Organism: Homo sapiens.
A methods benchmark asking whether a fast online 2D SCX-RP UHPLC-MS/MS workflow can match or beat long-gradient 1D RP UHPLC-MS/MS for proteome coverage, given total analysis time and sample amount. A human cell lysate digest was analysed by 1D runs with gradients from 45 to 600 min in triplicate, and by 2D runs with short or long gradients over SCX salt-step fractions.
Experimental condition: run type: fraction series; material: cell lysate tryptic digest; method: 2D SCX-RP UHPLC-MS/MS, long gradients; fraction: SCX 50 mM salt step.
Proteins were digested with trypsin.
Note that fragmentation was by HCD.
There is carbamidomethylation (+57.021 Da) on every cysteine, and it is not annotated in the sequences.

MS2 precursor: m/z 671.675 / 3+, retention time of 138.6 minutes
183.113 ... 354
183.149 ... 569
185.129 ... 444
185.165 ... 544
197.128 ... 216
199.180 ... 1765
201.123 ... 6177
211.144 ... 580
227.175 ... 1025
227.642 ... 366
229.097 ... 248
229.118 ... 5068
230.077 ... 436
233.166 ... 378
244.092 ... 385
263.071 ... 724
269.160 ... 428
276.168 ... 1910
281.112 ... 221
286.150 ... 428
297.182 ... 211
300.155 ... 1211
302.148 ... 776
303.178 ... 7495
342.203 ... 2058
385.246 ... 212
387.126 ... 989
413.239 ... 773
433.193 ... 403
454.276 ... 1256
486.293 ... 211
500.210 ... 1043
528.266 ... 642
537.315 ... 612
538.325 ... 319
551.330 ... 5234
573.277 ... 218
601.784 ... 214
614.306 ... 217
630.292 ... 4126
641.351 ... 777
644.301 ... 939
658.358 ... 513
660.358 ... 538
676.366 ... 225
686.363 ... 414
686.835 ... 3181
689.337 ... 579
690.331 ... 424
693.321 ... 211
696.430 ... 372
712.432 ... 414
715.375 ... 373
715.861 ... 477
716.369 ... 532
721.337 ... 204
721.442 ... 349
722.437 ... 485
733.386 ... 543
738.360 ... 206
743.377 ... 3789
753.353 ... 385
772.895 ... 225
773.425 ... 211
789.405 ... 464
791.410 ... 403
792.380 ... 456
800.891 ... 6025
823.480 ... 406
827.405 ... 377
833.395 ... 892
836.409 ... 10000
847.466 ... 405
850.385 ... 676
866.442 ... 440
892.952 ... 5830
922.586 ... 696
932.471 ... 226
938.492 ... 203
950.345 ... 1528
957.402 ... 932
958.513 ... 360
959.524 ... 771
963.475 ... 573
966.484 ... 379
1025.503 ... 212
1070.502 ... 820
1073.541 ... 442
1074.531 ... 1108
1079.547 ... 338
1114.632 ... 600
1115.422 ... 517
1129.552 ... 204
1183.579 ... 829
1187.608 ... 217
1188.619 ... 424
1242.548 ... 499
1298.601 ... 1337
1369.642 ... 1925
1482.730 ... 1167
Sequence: DLLADLIGCQ[Deamidated]RLPEDQR
Conf.: high, 99%
Modifications: deamidation on Q10 | Elemental formula: C84H141N25O30S | Monoisotopic mass: 2011.9997 Da | Protein: Serine/threonine-protein kinase PRP4 homolog (PRP4K, Q13523) | Organism: Homo sapiens | Measured neutral mass: 2012.003 Da | Order not shown by the fragments: D1-L2, C9-L12, P13-D15, Q16-R17
Fragment assignments:
183.149	internal LP-CO
185.129	internal LA
199.180	internal LL-CO
201.123	a_2
211.144	internal LP
227.175	internal LL
229.118	b_2
244.092	internal DQ
286.150	y_2-NH3
300.155	internal LAD
303.178	y_2
342.203	b_3
385.246	a_4
413.239	b_4
528.266	b_5
601.784	y_9^2+
630.292	y_10^2+
641.351	b_6
644.301	y_5
686.835	y_11^2+
743.377	y_12^2+
789.405	b_14-H2O^2+
792.380	y_13-NH3^2+
800.891	y_13^2+
827.405	y_14-H2O^2+
836.409	y_14^2+
892.952	y_15^2+
1025.503	y_8-NH3
1242.548	y_10-NH3